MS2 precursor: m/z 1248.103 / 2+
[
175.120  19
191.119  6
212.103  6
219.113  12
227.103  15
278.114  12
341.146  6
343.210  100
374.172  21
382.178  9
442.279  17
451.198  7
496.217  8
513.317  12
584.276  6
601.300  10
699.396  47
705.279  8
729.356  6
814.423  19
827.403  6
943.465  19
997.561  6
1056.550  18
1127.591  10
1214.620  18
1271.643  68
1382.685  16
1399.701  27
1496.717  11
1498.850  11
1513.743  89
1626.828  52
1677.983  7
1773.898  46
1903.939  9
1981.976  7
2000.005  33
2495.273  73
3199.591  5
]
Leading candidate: FAYNPEFLNQGSALEDWAVPAR
Confidence: near certain
PTMs: none
Formula: C115H163N29O34
Theoretical neutral mass: 2494.1917 Da
Matched intensity: 84%
Cleavages seen: 18 of 21
Protein match: UDP-glucose 6-dehydrogenase (ywqF1, A0ABY3Z2H8)
Protein positions: 142-163
Protein's organism: Streptomyces rimosus
Observed mass: 2494.191 Da
Stretches of unproven order: F1-A2, P5-E6, P20-A21
Peak labels: y1 = 175.120 | y3 = 343.210 | y4 = 442.279 | y5 = 513.317 | y6 = 699.396 | y7 = 814.423 | y8 = 943.465 | y9 = 1056.550 | y10 = 1127.591 | y11 = 1214.620 | y12 = 1271.643 | y13 = 1399.701 | y14 = 1513.743 | y15 = 1626.828 | y16 = 1773.898 | y18 = 2000.005 | b2 = 219.113 | b3 = 382.178 | b4 = 496.217 | y13-NH3 = 1382.685 | y14-NH3 = 1496.717 | y18-H2O = 1981.976 | a2 = 191.119 | int. NP = 212.103 | int. PE = 227.103 | int. YN = 278.114 | int. NPE = 341.146 | int. PEF = 374.172 | int. PEFLN = 601.300 | int. PEFLNQ = 729.356

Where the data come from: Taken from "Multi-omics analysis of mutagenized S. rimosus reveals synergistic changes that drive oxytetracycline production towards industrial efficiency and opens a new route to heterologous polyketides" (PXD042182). Sample origin: Streptomyces rimosus subsp. rimosus. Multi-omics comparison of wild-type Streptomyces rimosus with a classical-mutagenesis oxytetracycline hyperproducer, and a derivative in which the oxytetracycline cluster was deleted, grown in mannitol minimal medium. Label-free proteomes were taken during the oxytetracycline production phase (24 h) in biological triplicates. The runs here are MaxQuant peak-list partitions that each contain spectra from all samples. Recorded for this sample: material: cells. Digest: trypsin. Note that the instrument was Q Exactive HF. Multiply charged fragments may be listed at their singly charged m/z, since the data were charge-deconvoluted.